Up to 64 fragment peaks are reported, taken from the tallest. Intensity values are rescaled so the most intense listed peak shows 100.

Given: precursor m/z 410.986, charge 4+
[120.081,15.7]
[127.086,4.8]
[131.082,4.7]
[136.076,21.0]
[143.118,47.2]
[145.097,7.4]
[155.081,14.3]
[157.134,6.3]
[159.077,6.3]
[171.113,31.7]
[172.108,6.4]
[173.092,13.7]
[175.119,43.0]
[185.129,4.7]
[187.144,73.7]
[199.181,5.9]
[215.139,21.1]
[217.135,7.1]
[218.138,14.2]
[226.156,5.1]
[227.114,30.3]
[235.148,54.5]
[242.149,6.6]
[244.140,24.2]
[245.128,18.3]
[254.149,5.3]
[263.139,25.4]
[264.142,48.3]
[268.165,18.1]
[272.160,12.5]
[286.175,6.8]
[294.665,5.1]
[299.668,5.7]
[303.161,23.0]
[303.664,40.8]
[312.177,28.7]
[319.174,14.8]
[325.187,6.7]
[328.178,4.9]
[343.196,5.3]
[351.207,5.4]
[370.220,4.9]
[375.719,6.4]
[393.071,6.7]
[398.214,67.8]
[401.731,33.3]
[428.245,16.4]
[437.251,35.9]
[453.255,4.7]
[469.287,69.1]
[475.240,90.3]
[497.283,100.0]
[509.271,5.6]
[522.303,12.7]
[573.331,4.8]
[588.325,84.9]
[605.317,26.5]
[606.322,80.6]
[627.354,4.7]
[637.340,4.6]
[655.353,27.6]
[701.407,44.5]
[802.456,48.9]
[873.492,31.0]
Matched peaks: 175.119 (y1), 312.177 (y2), 475.240 (y3), 588.325 (y4), 294.665 (y4²⁺), 701.407 (y5), 351.207 (y5²⁺), 802.456 (y6), 401.731 (y6²⁺), 873.492 (y7), 437.251 (y7²⁺), 522.303 (y9²⁺), 244.140 (b2), 398.214 (b4), 497.283 (b5), 299.668 (b6²⁺), 655.353 (b7), 328.178 (b7²⁺), 428.245 (y7-H2O²⁺), 227.114 (b2-NH3), 637.340 (b7-H2O), 319.174 (b7-H2O²⁺), 375.719 (b8-H2O²⁺), 370.220 (a4), 469.287 (a5), 627.354 (a7), 127.086 (int. PG-CO), 131.082 (int. TG-CO), 143.118 (int. GL-CO), 145.097 (int. AT-CO), 155.081 (int. PG), 157.134 (int. LA-CO), 159.077 (int. TG), 171.113 (int. GL), 173.092 (int. AT), 185.129 (int. LA), 187.144 (int. TL-CO), 215.139 (int. TL), 242.149 (int. GLA), 254.149 (int. PGV), 268.165 (int. LAT-H2O), 272.160 (int. TGL), 286.175 (int. LAT), 343.196 (int. TGLA), 136.076 (imm Y)
Plausible peptides:
- SRPGVTGLATLIYHR	secure
Explained intensity: 74% | Bond coverage: 12 of 14 | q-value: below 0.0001 | From protein: Sugar transferase (Pden_0533, A1AZF1) | Organism: Paracoccus denitrificans | Observed mass: 1639.915 Da | Stretches of unproven order: S1-R2, P3-G4

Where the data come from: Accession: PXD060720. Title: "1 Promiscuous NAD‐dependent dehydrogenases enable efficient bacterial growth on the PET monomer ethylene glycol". Organism: Paracoccus denitrificans SD1. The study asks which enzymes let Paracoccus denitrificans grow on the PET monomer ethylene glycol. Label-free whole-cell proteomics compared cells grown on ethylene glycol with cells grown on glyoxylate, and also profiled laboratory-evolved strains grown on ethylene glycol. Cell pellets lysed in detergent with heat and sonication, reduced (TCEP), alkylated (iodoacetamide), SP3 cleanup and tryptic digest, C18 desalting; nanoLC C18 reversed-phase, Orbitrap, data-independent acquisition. The sample: material: cells. Peptides were generated by digestion with trypsin. Acquired on Orbitrap Exploris 480 with HCD.